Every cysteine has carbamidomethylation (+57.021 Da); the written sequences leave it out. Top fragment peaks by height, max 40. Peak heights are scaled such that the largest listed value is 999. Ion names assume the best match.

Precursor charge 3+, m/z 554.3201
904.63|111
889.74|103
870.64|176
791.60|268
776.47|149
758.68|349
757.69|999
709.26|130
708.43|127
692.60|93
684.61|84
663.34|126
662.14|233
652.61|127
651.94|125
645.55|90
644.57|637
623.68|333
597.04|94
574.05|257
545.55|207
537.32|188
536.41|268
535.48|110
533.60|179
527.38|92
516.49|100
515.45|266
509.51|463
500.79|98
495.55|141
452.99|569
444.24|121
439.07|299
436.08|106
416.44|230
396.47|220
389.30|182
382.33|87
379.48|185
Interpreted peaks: 416.44 [y4]; 515.45 [y5 +V]; 644.57 [y6 +E]; 757.69 [y7 +L]; 379.48 [y7²⁺]; 870.64 [y8 +L]; 436.08 [y8²⁺]; 791.60 [b6]; 396.47 [b6²⁺]; 904.63 [b7 +L]; 452.99 [b7²⁺]; 623.68 [b10²⁺ +LEV]; 651.94 [b11²⁺ +G]; 509.51 [y9²⁺ or b8²⁺]; 645.55 [y6+i]; 758.68 [y7+i]
Candidates, best first:
#1 KNICQFLLEVGIVK (99%)
PTMs: only the fixed ones; Elemental formula: C76H129N19O20S; Calculated monoisotopic mass: 1659.9382 Da; Precursor error: +0.2 ppm; Share of listed intensity explained: 59%; Bonds covered: 6 of 13; Protein's organism: Mus musculus; Residues whose order the peaks leave open: K1-F6, I12-K14

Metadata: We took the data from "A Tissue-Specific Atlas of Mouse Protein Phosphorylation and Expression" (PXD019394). The sample was taken from Mus musculus. Proteins were cut into peptides with trypsin. These are CID spectra acquired on LTQ Orbitrap. Fragment m/z values are accurate only to about 0.5.